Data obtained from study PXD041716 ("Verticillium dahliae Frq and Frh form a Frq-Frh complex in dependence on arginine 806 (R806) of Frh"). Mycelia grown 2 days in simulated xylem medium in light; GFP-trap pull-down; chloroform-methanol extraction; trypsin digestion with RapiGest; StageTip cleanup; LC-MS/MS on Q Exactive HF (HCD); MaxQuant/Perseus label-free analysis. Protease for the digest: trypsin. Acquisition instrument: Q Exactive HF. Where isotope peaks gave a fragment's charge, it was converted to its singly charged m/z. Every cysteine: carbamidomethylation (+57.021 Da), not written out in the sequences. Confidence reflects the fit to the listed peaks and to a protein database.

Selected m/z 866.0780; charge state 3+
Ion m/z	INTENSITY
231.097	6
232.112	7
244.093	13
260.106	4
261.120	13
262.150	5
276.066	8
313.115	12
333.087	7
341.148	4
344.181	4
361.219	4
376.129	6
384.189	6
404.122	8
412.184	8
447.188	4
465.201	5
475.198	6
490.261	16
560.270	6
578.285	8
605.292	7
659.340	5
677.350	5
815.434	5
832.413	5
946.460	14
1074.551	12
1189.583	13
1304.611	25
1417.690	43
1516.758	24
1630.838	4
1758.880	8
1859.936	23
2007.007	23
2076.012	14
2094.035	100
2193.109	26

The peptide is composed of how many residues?
23 residues in total.

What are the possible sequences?
AGDCVSFTELVLDDKNNLDEVSR
Estimated confidence: 99%

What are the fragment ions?
2094.035: y18
1417.690: y12
2193.109: y19
1304.611: y11
1516.758: y13
2007.007: y17
1859.936: y16
490.261: y4
946.460: y8
2076.012: y18-H2O
1189.583: y10
244.093: b3
1074.551: y9
404.122: b4
1758.880: y15
276.066: int DC
232.112: int CV-CO
333.087: int GDC
605.292: y5
231.097: int TE
376.129: a4
815.434: y14++
832.413: y7
465.201: int SFTE
262.150: y2
361.219: y3
260.106: int CV
344.181: int TEL

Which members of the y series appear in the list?
y2, y3, y4, y5, y7, y8, y9, y10, y11, y12, y13, y14, y15, y16, y17, y18 and y19.

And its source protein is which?
Biotin carboxylase (BJF96_g3229, A0AA44WMY0), residues 1572 to 1594 (shared; other genes: 1).

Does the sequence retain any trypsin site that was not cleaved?
Missed cleavages: 1; C-terminal to K15.

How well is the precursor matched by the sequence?
m/z (calc) = 866.0780; error = 0.0 ppm.